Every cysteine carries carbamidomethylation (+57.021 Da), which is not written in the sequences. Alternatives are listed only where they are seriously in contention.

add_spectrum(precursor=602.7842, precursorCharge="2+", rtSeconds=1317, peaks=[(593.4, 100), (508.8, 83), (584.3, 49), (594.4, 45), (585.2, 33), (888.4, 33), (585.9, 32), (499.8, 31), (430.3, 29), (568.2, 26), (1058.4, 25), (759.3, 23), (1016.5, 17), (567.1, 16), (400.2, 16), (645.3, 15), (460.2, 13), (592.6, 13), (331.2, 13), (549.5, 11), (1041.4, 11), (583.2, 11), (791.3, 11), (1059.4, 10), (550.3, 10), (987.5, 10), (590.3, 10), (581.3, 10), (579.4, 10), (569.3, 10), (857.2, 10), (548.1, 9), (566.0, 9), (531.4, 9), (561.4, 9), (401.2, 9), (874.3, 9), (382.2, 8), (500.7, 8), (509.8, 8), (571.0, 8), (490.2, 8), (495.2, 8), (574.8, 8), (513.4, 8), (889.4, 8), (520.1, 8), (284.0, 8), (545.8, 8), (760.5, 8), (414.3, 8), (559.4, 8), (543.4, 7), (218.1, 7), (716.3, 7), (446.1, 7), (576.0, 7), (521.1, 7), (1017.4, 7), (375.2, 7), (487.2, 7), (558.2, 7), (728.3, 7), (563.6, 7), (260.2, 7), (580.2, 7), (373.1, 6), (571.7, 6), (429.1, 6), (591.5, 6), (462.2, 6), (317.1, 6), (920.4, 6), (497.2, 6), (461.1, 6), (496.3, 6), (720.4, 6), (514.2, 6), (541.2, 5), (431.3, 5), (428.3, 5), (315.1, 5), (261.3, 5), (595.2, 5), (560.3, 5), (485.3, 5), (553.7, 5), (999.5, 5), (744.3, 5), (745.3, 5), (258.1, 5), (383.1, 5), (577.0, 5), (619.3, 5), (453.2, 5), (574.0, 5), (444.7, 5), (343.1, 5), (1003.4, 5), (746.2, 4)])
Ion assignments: 218.1 is y2 +AK; 331.2 is y3 +L; 460.2 is y4 +E; 531.4 is y5 +A; 645.3 is y6 +N; 759.3 is y7 +N; 888.4 is y8 +E; 1016.5 is y9 +Q; 508.8 is y9^2+; 317.1 is b3 +GMQ; 446.1 is b4 +E; 745.3 is b7 +NNA; 874.3 is b8 +E; 987.5 is b9 +L; 1058.4 is b10 +A; 513.4 is y5-H2O; 499.8 is y9-H2O^2+; 429.1 is b4-NH3; 728.3 is b7-NH3; 857.2 is b8-NH3; 1041.4 is b10-NH3; 593.4 is precursor-H2O^2+; 889.4 is y8 13C; 1017.4 is y9 13C; 1059.4 is b10 13C
Ranked matches:
1. GMQENNAELAK | 99%
Modifications: none; Calculated mass: 1203.5554 Da; Precursor error: -1.3 ppm; Precursor neutral mass: 1203.554 Da; Residues the ladder does not order: G1-M2

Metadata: For digestion, trypsin was used. The peptide ions were fragmented by CID. Fragment masses are of low resolution, good to about 0.5 m/z.